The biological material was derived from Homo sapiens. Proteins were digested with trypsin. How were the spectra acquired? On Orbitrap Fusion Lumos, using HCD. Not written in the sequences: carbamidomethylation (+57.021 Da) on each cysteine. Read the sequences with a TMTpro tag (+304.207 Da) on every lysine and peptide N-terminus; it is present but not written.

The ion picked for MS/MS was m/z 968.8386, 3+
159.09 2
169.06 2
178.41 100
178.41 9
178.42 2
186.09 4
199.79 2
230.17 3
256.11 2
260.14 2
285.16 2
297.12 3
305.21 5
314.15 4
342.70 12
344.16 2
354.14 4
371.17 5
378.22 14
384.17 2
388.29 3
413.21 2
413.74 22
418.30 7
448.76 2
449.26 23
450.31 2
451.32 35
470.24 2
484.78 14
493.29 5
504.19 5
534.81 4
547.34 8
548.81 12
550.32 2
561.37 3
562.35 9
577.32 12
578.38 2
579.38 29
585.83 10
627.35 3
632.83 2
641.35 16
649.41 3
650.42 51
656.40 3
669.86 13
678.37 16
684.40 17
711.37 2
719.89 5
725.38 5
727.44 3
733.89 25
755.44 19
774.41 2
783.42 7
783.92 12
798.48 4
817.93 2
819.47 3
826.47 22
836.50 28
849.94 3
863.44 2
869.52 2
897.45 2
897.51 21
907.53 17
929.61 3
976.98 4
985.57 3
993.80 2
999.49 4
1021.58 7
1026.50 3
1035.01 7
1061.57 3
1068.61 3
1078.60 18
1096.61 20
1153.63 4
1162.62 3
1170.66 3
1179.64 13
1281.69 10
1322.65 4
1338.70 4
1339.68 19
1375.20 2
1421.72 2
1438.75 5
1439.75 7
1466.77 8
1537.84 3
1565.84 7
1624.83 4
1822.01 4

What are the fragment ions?
451.32: y1 +K
579.38: y2 +Q
650.42: y3 +A
836.50: y4 +W
907.53: y5 +A
1021.58: y6 +N
1078.60: y7 +G
1179.64: y8 +T
1339.68: y9 +C
1438.75: y10 +V
418.30: b1 +I
547.34: b2 +E
684.40: b3 +H
342.70: b3^2
755.44: b4 +A
378.22: b4^2
826.47: b5 +A
413.74: b5^2
897.51: b6 +A
449.26: b6^2
484.78: b7^2 +A
1096.61: b8 +Q
548.81: b8^2
1153.63: b9 +G
577.32: b9^2
1281.69: b10 +Q
641.35: b10^2
1338.70: b11 +G
669.86: b11^2
1466.77: b12 +Q
733.89: b12^2
1565.84: b13 +V
783.42: b13^2
863.44: b14^2 +C
999.49: b17^2 +TGN
1035.01: b18^2 +A
561.37: y2-18
562.35: y2-17
819.47: y4-17
1061.57: y7-17
1162.62: y8-17
1322.65: y9-17
1421.72: y10-17
632.83: b10-17^2
725.38: b12-17^2
774.41: b13-18^2
1026.50: b18-17^2
656.40: a3
727.44: a4
798.48: a5
869.52: a6
1068.61: a8
1537.84: a13
186.09: internal-QG
285.16: internal-GQV
314.15: internal-QGQ
344.16: internal-TGNA
371.17: internal-QGQG
413.21: internal-QGQV
159.09: immonium W
305.21: intact tag
783.92: b13^2 M+1
1439.75: y10 M+1

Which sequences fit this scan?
{"IEHAAAAQGQGQVCTGNAWAQK": "99%"}